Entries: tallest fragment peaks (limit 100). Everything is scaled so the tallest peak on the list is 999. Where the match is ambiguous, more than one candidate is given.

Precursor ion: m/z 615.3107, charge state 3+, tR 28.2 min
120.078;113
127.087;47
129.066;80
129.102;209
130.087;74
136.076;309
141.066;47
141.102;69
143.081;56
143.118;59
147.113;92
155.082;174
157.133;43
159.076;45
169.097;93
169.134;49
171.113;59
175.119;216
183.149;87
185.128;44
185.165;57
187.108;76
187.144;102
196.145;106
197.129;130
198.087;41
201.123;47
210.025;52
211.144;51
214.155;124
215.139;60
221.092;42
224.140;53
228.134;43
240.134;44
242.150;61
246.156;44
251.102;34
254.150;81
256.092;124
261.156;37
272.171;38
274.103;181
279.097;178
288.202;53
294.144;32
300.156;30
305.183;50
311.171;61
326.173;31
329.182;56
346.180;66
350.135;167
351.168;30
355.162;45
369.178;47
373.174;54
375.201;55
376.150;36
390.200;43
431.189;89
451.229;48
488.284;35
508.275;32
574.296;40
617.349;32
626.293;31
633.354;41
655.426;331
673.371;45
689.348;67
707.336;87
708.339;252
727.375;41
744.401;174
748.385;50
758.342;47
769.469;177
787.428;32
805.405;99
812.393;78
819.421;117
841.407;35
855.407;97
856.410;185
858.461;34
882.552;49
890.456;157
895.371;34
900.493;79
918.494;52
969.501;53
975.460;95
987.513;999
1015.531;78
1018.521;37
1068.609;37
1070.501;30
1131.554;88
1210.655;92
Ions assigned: {"y1-18": 129.102, "y1-17": 130.087, "y1": 147.113, "b2-18": 198.087, "y4-17(2+)": 201.123, "internal PAA": 240.134, "y3": 305.183, "b3-18": 311.171, "b3": 329.182, "internal PAAD": 355.162, "b8-18": 626.293, "y6": 633.354, "y7": 748.385, "b9": 758.342, "y8": 819.421, "y9": 890.456, "y10-18": 969.501, "y10": 987.513}
Best match: NTLSGGGGNVPAADNTLGTK
Chance of being right: 90%
Modified residues: none | Calculated monoisotopic mass: 1842.9072 Da | Precursor error: +1.7 ppm | Share of listed intensity explained: 25% | Cleavages seen: 9 of 19 | Organism: Candidatus Methylomirabilis | Order taken from the database: N1-L3, S4-N9, N15-L17, G18-T19

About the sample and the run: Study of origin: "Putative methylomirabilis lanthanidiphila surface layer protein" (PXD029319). The sample was obtained from Candidatus Methylomirabilis lanthanidiphila. The proteins were cleaved with trypsin. For these measurements the instrument was Q Exactive.